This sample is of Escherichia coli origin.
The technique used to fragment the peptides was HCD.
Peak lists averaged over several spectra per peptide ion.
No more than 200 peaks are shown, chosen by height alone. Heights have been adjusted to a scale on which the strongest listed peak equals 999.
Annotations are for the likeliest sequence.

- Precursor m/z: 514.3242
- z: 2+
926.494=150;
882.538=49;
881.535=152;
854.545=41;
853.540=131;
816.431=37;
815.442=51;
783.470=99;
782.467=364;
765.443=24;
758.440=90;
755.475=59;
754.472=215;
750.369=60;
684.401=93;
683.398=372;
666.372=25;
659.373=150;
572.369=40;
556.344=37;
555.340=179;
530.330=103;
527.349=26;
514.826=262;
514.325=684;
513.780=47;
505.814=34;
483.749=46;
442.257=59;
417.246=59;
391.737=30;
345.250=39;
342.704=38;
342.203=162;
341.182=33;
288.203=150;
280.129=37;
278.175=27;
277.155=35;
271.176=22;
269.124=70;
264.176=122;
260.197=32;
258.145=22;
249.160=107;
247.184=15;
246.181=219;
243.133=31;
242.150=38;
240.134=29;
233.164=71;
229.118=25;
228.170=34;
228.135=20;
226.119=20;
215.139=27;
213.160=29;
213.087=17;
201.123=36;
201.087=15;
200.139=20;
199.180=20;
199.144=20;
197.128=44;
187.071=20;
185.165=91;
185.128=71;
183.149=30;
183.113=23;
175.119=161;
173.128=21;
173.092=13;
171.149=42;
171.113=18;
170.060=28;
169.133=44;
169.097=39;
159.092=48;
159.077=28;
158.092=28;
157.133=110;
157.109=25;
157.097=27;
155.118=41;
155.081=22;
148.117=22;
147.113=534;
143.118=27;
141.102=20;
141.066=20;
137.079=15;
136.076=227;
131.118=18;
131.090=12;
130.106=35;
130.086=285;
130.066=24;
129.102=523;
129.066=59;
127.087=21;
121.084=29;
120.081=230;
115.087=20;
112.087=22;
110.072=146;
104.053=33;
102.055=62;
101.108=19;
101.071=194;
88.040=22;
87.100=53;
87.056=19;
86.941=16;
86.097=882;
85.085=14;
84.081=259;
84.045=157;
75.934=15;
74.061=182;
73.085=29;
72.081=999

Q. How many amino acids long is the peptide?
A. The peptide has 8 residues.

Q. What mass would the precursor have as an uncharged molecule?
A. Take the m/z, subtract 1.00728, multiply what remains by 2, and you get 1026.634 Da.

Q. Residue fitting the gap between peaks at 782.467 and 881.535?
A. The peaks are 99.068 apart, matching valine (V) with residue mass 99.068.

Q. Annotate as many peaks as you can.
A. [(72.081, "immonium V"), (86.097, "immonium L/I"), (514.325, "prec 2+"), (147.113, "y1"), (129.102, "y1-H2O"), (683.398, "b5"), (782.467, "b6"), (130.086, "y1-NH3"), (514.826, "prec 2+ iso1"), (84.081, "immonium K-NH3"), (246.181, "y2"), (754.472, "a6"), (101.071, "immonium Q"), (555.340, "b4"), (342.203, "b5 2+"), (84.045, "immonium Q-NH3"), (881.535, "b7"), (853.540, "a7"), (783.470, "b6 iso1"), (684.401, "b5 iso1"), (442.257, "b3"), (755.475, "a6 iso1"), (87.100, "immonium L/I iso1"), (882.538, "b7 iso1"), (159.092, "immonium W"), (171.149, "int. VV-CO"), (854.545, "a7 iso1"), (345.250, "y3"), (342.704, "b5 2+ iso1"), (242.150, "int. IQ"), (556.344, "b4 iso1"), (130.106, "y1-H2O iso1"), (228.170, "y2-H2O"), (505.814, "prec-NH3 2+"), (391.737, "b6 2+"), (73.085, "immonium V iso1"), (278.175, "b4 2+"), (527.349, "a4"), (666.372, "b5-NH3"), (765.443, "b6-NH3"), (112.087, "immonium R-NH3"), (148.117, "y1 iso1"), (200.139, "int. QV-CO"), (199.144, "int. VV"), (228.135, "int. QV"), (101.108, "immonium K"), (247.184, "y2 iso1"), (85.085, "immonium K-NH3 iso1"), (131.090, "y1-NH3 iso1")]

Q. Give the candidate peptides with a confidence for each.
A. RVWIQVVK 0.98

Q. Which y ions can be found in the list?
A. y1, y2 and y3.

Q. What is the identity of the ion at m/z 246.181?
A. m/z 246.181 is identified as y2, representing the last 2 residues (VK), charge 1+.

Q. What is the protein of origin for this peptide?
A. Quercetin 2,3-dioxygenase (yhhW, P46852), residues 182 to 189.